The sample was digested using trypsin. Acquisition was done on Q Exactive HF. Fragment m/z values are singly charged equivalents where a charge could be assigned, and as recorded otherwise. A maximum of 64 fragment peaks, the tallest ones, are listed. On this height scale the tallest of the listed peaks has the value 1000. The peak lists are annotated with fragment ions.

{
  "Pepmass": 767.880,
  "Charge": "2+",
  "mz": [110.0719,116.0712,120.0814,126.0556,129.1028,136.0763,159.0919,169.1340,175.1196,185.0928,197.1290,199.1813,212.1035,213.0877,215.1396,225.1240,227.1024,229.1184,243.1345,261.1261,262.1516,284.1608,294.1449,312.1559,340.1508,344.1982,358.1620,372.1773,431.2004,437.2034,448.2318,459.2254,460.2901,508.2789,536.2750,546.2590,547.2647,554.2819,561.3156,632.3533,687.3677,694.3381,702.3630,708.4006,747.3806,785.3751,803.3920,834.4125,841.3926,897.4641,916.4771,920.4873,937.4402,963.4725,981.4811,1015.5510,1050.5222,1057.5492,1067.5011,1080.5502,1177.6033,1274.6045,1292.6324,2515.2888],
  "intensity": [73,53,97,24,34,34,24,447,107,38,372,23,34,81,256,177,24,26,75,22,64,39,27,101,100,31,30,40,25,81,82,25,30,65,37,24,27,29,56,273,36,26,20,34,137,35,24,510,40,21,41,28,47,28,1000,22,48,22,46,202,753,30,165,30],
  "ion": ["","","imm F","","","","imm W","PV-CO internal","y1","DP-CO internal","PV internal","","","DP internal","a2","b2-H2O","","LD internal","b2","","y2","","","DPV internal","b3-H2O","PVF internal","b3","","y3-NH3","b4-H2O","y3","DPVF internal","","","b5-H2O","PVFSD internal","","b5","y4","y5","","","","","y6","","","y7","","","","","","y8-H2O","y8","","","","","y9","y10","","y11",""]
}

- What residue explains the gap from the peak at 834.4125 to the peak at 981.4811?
  The distance between the peaks is 147.0686, which fits the residue mass of phenylalanine (F), 147.0684.

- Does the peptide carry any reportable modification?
  Modifications to report: none.

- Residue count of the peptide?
  Residues: 13.

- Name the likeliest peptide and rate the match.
  ELDPVFSDALWSR
Confidence: high

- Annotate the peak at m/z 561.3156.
  m/z 561.3156 corresponds to y4, i.e. the last 4 residues (LWSR), charge 1+.